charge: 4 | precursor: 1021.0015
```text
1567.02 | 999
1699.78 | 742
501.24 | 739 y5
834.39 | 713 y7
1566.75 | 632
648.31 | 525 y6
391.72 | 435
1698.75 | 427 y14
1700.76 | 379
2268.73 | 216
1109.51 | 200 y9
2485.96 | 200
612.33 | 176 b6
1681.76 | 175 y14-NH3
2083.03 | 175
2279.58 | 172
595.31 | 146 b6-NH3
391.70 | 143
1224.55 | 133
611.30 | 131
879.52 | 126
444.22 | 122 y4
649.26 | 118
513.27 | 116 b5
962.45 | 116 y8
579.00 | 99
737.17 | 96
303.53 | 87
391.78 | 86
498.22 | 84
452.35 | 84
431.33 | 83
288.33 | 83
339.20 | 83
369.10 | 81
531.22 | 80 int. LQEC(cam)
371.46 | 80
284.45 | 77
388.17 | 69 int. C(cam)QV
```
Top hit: GNVLEVLETGDILQEC(cam)QVVSAKPSQYNFQWFGPDGR - fairly confident, 90%
Modifications: carbamidomethylation on C16 | Error: +2.0 ppm | Observed mass: 4079.977 Da

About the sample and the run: The biological material was derived from Schistosoma mansoni. The sample: material: esophageal fragment; time: adult, 45 days after mouse infection. Protease for the digest: trypsin.